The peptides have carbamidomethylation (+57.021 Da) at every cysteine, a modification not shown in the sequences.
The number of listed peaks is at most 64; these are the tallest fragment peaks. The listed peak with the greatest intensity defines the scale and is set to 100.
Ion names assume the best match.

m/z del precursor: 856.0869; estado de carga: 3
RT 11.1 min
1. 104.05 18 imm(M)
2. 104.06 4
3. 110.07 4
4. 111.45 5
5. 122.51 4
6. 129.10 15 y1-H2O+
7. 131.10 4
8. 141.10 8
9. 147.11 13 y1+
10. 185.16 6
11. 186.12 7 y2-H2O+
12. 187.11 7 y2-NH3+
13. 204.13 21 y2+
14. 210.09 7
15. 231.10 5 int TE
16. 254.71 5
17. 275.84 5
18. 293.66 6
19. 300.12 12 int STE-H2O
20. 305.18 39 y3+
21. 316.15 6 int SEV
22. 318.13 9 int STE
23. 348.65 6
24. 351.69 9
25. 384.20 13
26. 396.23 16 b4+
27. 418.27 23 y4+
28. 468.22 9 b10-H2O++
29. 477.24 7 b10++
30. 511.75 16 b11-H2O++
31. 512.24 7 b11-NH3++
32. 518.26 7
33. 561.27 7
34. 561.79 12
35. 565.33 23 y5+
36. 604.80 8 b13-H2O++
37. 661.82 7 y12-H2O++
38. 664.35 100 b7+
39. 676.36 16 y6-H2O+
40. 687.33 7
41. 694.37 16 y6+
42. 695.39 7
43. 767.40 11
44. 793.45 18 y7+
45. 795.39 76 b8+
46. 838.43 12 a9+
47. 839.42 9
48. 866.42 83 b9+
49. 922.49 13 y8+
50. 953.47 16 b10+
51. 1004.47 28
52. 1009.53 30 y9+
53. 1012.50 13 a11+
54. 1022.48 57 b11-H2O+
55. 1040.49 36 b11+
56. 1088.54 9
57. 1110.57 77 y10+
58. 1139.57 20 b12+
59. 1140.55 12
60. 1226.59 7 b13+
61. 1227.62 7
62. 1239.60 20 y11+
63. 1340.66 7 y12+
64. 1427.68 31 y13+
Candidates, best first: {"RPAAPNGMASSVSTETSEVEFLTGK": "99%"}
Chemical formula: C108H176N30O40S | Monoisotopic mass: 2565.2381 Da | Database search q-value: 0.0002

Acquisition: Sample conditions: material: cells. Digestion enzyme: trypsin. Which instrument? Orbitrap Fusion Lumos.